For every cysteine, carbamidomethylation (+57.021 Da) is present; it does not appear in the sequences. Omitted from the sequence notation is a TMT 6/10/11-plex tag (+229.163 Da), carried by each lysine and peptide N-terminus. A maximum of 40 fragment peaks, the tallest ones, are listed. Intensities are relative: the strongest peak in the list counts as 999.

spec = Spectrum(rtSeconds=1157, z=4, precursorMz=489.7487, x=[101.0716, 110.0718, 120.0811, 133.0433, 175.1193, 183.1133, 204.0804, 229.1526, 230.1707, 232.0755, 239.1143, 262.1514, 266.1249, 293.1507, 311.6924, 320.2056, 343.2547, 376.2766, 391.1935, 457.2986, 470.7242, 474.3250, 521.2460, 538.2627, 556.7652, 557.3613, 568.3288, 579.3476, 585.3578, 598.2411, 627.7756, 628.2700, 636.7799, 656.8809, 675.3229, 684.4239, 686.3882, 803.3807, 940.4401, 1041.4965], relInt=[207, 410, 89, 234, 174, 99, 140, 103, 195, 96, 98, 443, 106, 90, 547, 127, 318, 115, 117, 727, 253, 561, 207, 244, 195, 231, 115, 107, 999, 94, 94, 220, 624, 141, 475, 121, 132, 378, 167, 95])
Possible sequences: {"LNQVCATHQHFESR": "99%"}
Precursor mass error: +1.1 ppm; Intensity explained: 79%; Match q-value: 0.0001; Protein's organism: Rattus norvegicus; Order taken from the database: none
Ions assigned:
101.0716  imm. Q
110.0718  imm. H
120.0811  imm. F
133.0433  imm. C(cam)
175.1193  y(1)
204.0804  internal CA-CO
230.1707  tag ion
232.0755  internal CA
239.1143  internal TH
262.1514  y(2)
266.1249  internal HQ
343.2547  b(1)
391.1935  y(3)
457.2986  b(2)
470.7242  y(7)^2
521.2460  y(8)^2
538.2627  y(4)
556.7652  y(9)^2
557.3613  a(3)
568.3288  b(3)-NH3
585.3578  b(3)
627.7756  y(10)-H2O^2
628.2700  y(10)-NH3^2
636.7799  y(10)^2
675.3229  y(5)
684.4239  b(4)
803.3807  y(6)
940.4401  y(7)
1041.4965  y(8)

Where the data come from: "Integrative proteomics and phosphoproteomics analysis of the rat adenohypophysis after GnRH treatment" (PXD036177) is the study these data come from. Source species: Rattus norvegicus. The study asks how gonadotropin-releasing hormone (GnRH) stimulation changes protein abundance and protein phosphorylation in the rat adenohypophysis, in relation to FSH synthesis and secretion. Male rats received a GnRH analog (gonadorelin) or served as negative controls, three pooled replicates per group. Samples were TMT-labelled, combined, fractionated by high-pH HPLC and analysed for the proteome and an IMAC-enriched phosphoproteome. Sample details: material: adenohypophysis; multiplexed conditions: negative control and GnRH (gonadorelin) treated. Protein cleavage by trypsin. MS instrument: Q Exactive HF | fragmentation: HCD.